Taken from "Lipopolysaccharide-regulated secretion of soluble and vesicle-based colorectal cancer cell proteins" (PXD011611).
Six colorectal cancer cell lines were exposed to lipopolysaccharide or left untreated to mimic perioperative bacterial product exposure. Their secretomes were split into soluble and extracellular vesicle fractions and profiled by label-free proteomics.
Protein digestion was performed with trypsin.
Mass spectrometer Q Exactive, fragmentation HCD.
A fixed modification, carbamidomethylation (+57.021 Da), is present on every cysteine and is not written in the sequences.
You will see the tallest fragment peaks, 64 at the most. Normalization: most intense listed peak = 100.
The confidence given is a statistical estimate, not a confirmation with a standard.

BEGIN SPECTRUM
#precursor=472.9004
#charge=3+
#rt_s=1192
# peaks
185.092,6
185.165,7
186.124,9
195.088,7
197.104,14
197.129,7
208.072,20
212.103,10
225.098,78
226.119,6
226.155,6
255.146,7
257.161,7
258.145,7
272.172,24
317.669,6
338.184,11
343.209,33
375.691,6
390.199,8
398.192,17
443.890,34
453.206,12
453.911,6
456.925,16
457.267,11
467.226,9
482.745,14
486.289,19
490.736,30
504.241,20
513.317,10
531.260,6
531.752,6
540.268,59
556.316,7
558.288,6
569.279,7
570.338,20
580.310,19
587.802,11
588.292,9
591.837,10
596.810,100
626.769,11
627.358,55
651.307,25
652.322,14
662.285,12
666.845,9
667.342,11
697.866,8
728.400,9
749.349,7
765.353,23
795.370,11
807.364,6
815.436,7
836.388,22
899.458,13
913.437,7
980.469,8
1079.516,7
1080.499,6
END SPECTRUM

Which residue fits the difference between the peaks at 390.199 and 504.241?
The gap is 114.042, which matches asparagine (N), residue mass 114.043.

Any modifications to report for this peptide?
Negative.

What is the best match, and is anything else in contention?
SHIDKANFNNEK
How sure: secure, 99%

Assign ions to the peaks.
596.81 -> y10++ | 225.10 -> b2+ | 540.27 -> y9++ | 443.89 -> y11+++ | 651.31 -> y5+ | 765.35 -> y6+ | 836.39 -> y7+ | 504.24 -> y4+ | 197.10 -> a2+ | 482.75 -> y8++ | 453.21 -> b4+ | 338.18 -> b3+ | 587.80 -> y10-H2O++ | 467.23 -> prec-NH3+++ | 588.29 -> y10-NH3++ | 390.20 -> y3+ | 258.15 -> y2-H2O+ | 749.35 -> b7-NH3+ | 1079.52 -> y9+ | 913.44 -> b8+ | 531.75 -> y9-NH3++ | 531.26 -> y9-H2O++ | 317.67 -> b6-H2O++